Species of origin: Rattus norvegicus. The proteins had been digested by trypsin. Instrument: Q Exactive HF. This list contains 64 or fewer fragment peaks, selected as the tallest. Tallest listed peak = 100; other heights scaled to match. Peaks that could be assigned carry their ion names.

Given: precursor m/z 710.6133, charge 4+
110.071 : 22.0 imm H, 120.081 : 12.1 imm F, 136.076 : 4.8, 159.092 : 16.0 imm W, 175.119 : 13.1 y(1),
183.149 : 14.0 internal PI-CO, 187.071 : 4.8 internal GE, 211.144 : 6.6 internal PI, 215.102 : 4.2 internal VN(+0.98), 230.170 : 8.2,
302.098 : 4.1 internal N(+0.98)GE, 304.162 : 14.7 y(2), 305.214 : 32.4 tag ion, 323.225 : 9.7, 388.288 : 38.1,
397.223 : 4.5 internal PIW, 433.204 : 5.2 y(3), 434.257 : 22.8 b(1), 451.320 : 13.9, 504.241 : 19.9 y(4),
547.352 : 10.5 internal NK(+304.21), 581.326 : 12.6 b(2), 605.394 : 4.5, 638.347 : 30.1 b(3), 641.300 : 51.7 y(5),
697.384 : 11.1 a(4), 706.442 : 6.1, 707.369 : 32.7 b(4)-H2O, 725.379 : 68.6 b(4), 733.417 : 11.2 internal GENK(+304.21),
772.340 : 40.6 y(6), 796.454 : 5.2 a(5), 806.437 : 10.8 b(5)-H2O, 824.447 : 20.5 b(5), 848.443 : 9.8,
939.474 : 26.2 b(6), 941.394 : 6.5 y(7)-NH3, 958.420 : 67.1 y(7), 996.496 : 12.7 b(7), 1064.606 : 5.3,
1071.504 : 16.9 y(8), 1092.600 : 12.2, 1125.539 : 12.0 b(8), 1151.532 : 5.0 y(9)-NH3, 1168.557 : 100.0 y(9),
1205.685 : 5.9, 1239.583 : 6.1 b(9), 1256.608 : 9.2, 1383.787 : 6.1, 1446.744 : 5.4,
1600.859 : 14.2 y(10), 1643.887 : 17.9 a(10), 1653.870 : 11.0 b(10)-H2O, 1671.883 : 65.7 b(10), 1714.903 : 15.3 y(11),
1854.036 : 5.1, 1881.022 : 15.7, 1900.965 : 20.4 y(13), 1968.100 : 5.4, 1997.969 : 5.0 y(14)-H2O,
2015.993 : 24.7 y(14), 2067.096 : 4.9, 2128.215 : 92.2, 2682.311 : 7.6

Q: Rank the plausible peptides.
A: (+304.21)-EFGSVN(+0.98)GENK(+304.21)PIWMHAEER
Certainty: 99%

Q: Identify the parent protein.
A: Kinesin light chain (Klc2, A0A8I5Y868), residues 470 to 488.

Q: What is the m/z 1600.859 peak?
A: At m/z 1600.859 the ion is y(10), which denotes the last 10 residues (KPIWMHAEER), charge 1+.

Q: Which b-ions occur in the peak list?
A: b1, b2, b3, b4, b5, b6, b7, b8, b9 and b10.